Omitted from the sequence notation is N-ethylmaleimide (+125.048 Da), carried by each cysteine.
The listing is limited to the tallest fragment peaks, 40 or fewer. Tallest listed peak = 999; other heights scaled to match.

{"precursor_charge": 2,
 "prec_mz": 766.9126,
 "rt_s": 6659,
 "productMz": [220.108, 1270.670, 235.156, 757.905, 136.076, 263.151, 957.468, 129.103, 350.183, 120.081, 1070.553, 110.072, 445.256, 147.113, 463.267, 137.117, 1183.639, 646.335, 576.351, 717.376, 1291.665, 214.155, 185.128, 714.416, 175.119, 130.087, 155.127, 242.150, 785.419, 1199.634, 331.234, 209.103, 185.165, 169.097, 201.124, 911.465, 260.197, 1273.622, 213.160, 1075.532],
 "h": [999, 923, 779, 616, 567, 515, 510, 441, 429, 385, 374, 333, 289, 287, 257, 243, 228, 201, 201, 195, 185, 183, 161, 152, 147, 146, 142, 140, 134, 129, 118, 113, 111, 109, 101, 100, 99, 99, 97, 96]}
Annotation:
| m/z | ion |
|---|---|
| 1270.670 | y11 |
| 235.156 | a2 |
| 757.905 | precursor-H2O++ |
| 136.076 | immonium Y |
| 263.151 | b2 |
| 957.468 | y8 |
| 129.103 | y1-H2O |
| 350.183 | b3 |
| 1070.553 | y9 |
| 110.072 | immonium H |
| 445.256 | b4-H2O |
| 147.113 | y1 |
| 463.267 | b4 |
| 1183.639 | y10 |
| 576.351 | b5 |
| 185.128 | int(AI) |
| 130.087 | y1-NH3 |
| 785.419 | y6 |
| 331.234 | y3 |
| 201.124 | int(SL) |
| 911.465 | b8 |
| 260.197 | y2 |
| 1273.622 | b11 |
Shortlist:
1. (+26.02)-VHSLLGDYYQAIK, probability 75%
2. another sequence or form, probability 25%

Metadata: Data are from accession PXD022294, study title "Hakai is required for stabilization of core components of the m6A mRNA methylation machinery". Species: Drosophila melanogaster. Sample details: strain: S2R+; material: cells; silac mix: Hakai knockdown (heavy) vs lacZ control knockdown (light), forward. The proteins were cleaved with trypsin. MS2 spectra: HCD, acquired on Q Exactive Plus.